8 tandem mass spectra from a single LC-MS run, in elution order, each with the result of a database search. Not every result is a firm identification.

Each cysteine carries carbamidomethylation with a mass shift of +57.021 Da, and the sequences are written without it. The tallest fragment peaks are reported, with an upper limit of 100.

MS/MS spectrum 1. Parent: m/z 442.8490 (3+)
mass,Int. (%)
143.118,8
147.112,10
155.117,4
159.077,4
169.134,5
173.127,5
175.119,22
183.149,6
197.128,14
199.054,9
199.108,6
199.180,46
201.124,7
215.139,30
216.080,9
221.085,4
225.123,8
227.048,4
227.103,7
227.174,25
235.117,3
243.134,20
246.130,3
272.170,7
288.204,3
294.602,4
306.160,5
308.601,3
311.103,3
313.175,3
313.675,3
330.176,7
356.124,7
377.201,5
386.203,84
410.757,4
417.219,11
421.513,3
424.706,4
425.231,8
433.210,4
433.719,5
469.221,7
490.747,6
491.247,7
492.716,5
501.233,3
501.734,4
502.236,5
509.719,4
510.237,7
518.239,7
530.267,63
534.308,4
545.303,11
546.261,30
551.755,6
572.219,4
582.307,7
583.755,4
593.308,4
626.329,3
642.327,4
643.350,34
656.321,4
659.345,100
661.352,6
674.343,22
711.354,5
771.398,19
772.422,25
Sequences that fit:
#1 CM[Oxidation]GNHELYMR (confidence 0.90)
Modifications: oxidation on M2
Mass error: -4.8 ppm
Peak labels:
- y1, 175.119
- y3^2, 235.117
- y2, 306.160
- b5^2, 308.601
- y6^2, 424.706
- y3, 469.221
- y8-H2O^2, 501.233
- y8-NH3^2, 501.734
- y8^2, 510.237
- y9-CH4SO^2, 551.755
- y4, 582.307
- y9^2, 583.755
- y5, 711.354

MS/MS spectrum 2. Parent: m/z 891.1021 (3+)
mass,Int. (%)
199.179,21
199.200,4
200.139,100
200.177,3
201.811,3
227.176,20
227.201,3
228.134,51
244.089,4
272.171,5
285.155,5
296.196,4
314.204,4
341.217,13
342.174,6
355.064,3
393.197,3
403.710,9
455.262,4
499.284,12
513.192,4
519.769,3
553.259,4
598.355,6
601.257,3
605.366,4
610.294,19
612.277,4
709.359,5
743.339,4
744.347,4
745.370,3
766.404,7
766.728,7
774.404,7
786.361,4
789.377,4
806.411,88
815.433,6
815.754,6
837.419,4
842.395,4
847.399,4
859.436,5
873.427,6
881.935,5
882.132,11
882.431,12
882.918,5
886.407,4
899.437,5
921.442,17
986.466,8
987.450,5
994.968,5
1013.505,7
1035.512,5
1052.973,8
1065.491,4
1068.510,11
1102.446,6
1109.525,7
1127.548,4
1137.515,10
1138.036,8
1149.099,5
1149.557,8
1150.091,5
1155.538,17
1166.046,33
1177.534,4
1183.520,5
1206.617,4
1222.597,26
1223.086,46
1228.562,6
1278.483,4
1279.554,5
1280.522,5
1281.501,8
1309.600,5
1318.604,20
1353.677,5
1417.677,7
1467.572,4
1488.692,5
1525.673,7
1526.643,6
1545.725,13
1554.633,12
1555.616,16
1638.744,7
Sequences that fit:
#1 NIIGGLDEEGKGAVYSFDPVGSYQR (confidence 0.99)
Modifications: none
Mass error: -3.0 ppm
Peak labels:
- int. II-CO, 199.179
- a2, 200.139
- int. II, 227.176
- b2, 228.134
- b3, 341.217
- y7^2, 403.710
- b5, 455.262
- y5, 610.294
- y6, 709.359
- y7-NH3, 789.377
- y7, 806.411
- y15^2, 837.419
- y8, 921.442
- y18-NH3^2, 986.466
- y18^2, 994.968
- y9, 1068.510
- y10-H2O, 1137.515
- y10, 1155.538
- y22^2, 1166.046
- y23^2, 1222.597
- y11, 1318.604
- b14, 1353.677
- y12, 1417.677
- y13, 1488.692
- y14, 1545.725

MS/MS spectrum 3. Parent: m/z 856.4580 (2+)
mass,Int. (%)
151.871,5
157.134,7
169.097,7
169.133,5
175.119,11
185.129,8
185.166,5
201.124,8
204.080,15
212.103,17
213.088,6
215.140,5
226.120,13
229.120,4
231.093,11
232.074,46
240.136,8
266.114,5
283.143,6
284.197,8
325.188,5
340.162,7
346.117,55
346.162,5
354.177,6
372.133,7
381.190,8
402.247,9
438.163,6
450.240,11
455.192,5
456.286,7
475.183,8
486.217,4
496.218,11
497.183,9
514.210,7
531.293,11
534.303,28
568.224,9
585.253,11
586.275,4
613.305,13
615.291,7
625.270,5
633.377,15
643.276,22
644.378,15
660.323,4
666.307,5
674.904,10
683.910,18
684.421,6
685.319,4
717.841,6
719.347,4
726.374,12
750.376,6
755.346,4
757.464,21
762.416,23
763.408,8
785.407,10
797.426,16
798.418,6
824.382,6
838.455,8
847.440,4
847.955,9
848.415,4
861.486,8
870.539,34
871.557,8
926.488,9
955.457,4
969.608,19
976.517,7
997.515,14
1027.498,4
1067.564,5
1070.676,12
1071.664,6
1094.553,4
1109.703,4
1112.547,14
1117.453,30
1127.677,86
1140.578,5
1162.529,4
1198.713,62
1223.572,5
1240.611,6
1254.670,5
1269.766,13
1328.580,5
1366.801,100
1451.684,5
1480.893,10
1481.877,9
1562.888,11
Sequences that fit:
#1 CANPAAGTVILLENLR (confidence 0.99)
Modifications: only the fixed ones
Mass error: -4.2 ppm
Peak labels:
- int. PA, 169.097
- y1, 175.119
- int. TV, 201.124
- a2, 204.080
- int. NP, 212.103
- b2, 232.074
- int. PAA, 240.136
- int. ANP, 283.143
- b3, 346.117
- int. ANPA, 354.177
- y3, 402.247
- a5, 486.217
- b5-NH3, 497.183
- b5, 514.210
- y4, 531.293
- b6-NH3, 568.224
- b6, 585.253
- y5, 644.378
- y13-H2O^2, 674.904
- y13^2, 683.910
- y6, 757.464
- b9-H2O, 824.382
- precursor-H2O^2, 847.440
- precursor-NH3^2, 847.955
- y7, 870.539
- b10, 955.457
- y8, 969.608
- y9, 1070.676
- y10, 1127.677
- y11, 1198.713
- y12, 1269.766
- y13, 1366.801

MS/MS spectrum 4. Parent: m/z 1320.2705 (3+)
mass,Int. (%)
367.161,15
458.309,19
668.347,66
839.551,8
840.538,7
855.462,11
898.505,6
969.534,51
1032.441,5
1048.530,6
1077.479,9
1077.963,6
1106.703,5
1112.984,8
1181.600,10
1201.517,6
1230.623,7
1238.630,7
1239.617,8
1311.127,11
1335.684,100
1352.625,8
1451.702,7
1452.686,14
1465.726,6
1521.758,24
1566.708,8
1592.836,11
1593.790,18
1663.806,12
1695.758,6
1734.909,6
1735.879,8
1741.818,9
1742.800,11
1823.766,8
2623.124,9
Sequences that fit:
#1 VDIDEFDENKFVDEQEEAAAAAGEPGPDPAEVDGLLR as its M+1 isotope (confidence 0.85)
#2 none of these (confidence 0.15)
Modifications: none
Peak labels:
- int. PGPD, 367.161
- y4, 458.309
- y13^2, 668.347
- y8-NH3, 855.462
- y9, 969.534
- b17-H2O^2, 1032.441
- y11, 1181.600
- y12, 1238.630
- y13, 1335.684
- b11, 1352.625
- y15, 1521.758
- b13, 1566.708
- y17, 1663.806
- b14, 1695.758
- b15, 1823.766
- b24, 2623.124

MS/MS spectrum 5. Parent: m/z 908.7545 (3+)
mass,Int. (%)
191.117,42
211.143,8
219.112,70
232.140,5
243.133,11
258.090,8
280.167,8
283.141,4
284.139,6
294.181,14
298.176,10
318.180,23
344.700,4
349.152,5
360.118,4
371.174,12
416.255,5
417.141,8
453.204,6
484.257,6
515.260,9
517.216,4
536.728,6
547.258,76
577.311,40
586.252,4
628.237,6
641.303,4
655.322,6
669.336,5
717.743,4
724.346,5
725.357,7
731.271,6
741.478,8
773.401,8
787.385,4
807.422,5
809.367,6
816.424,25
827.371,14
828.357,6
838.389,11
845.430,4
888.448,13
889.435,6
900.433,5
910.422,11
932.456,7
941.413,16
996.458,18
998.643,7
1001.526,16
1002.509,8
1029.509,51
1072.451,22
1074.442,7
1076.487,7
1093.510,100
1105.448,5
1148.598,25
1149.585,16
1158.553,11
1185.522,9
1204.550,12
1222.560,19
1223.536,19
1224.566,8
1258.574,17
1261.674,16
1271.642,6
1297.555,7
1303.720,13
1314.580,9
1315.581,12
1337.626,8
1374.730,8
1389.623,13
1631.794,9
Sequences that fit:
#1 AFVPISGWNGDNMLEPSANM[Oxidation]PWFK (confidence 0.99)
Modifications: oxidation on M20
Mass error: -3.5 ppm
Peak labels:
- a2, 191.117
- int. PI, 211.143
- b2, 219.112
- int. LE, 243.133
- int. PIS-H2O, 280.167
- int. PW, 284.139
- y2, 294.181
- int. PIS, 298.176
- b3, 318.180
- y9-CH4SO^2, 515.260
- y9^2, 547.258
- y4, 577.311
- int. PISGWN, 655.322
- y5, 724.346
- y6, 838.389
- y7-CH4SO, 845.430
- y8-CH4SO, 932.456
- y8, 996.458
- b10, 1029.509
- y9-NH3, 1076.487
- y9, 1093.510
- y10-CH4SO, 1158.553
- y10-H2O, 1204.550
- y10, 1222.560
- b12, 1258.574
- y11-CH4SO, 1271.642
- b13, 1389.623

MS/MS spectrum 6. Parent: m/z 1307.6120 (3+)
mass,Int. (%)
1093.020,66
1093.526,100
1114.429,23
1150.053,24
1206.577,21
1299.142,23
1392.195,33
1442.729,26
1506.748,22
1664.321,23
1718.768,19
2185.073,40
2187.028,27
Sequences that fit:
#1 TMMACGGSIQTSVN[Deamidated]ALIPDVLGHCQLFEETQIGGER (confidence 0.40)
#2 TMMACGGSIQTSVNALIPDVLGHCQ[Deamidated]LFEETQIGGER (confidence 0.05)
#3 TMMACGGSIQTSVNALIPDVLGHCQLFEETQ[Deamidated]IGGER (confidence 0.05)
#4 none of these (confidence 0.50)
Same sequence; the site is what is uncertain.
Peak labels (top candidate):
- y19^2, 1093.020
- y19^2 13C, 1093.526
- y23^2, 1299.142
- y25^2, 1392.195
- y26^2, 1442.729
- y27^2, 1506.748
- b17-H2O, 1718.768
- y19, 2185.073

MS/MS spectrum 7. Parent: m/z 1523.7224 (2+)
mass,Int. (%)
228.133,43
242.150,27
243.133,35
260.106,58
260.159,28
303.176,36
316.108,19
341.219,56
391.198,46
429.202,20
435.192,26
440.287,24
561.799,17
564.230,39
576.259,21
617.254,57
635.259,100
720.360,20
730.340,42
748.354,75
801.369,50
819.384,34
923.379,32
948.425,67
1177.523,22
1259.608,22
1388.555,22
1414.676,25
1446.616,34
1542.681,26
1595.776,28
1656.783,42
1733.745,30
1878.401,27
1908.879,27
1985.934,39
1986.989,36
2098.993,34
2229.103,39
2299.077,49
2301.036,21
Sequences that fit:
#1 TAFDEAIAELDTLNEDSYKDSTLIMQL (confidence 0.90)
Modifications: none
Mass error: -2.4 ppm
Peak labels:
- int. LN, 228.133
- y2-H2O, 242.150
- y2-NH3, 243.133
- int. MQ, 260.106
- y2, 260.159
- y3, 391.198
- b4, 435.192
- b5, 564.230
- b6-H2O, 617.254
- b6, 635.259
- b7-H2O, 730.340
- b7, 748.354
- b8-H2O, 801.369
- b8, 819.384
- b9, 948.425
- y14, 1656.783
- y17, 1985.934
- y18, 2098.993
- y20, 2299.077

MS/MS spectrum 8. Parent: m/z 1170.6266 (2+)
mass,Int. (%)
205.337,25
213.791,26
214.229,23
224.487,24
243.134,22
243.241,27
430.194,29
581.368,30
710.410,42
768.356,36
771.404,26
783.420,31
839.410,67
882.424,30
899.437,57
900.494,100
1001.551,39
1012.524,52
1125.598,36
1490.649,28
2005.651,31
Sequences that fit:
#1 SENVQDLLLLDVTPLSLGIETA (confidence 0.90)
Modifications: none
Mass error: -3.6 ppm
Peak labels:
- int. IE, 243.134
- b4, 430.194
- b7-H2O, 768.356
- b8-NH3, 882.424
- b8, 899.437
- y9, 900.494
- y10, 1001.551
- b9, 1012.524
- b10, 1125.598

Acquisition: This sample is of Cricetulus griseus origin. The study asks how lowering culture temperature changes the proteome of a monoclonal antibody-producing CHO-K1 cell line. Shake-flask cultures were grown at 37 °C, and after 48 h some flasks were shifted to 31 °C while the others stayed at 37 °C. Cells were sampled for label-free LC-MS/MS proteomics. Sample details: strain: CHO-K1 (monoclonal antibody producing); material: cells; medium: SFM-II; treatment: temperature shift to 31 °C. The sample was digested using trypsin. The measurements used Orbitrap Eclipse as the mass spectrometer and HCD for fragmentation.